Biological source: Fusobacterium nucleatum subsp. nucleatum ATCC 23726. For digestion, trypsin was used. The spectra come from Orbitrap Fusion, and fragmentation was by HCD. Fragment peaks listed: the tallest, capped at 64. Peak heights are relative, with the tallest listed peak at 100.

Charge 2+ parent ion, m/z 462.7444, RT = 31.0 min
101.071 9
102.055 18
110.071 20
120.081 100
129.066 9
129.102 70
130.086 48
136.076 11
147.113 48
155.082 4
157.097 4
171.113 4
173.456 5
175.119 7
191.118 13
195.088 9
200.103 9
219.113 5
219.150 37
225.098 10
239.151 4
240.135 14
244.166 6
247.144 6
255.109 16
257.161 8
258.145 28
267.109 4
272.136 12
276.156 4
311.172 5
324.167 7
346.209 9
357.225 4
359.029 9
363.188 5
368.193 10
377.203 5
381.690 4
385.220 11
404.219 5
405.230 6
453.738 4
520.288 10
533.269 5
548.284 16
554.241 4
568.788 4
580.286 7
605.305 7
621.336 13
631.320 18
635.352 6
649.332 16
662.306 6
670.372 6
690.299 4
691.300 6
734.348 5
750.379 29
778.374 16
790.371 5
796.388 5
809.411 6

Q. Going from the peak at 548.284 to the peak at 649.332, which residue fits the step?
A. Here the gap is 101.048, a match for threonine (T) with its residue mass of 101.048.

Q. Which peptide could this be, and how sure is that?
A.
1) DRLYTEK (almost certain)

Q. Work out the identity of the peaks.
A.
m/z 102.055: imm(E)
m/z 129.102: y1-H2O
m/z 130.086: y1-NH3
m/z 136.076: imm(Y)
m/z 147.113: y1
m/z 255.109: b2-NH3
m/z 258.145: y2-H2O
m/z 272.136: b2
m/z 276.156: y2
m/z 357.225: a3
m/z 368.193: b3-NH3
m/z 377.203: y3
m/z 385.220: b3
m/z 405.230: y6^2
m/z 453.738: precursor-H2O^2
m/z 520.288: a4
m/z 548.284: b4
m/z 621.336: a5
m/z 631.320: b5-H2O
m/z 649.332: b5
m/z 750.379: a6
m/z 778.374: b6

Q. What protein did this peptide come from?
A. Isoleucine--tRNA ligase (ileS, Q8RH47), residues 737 to 743.

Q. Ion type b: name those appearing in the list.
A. b2, b3, b4, b5 and b6.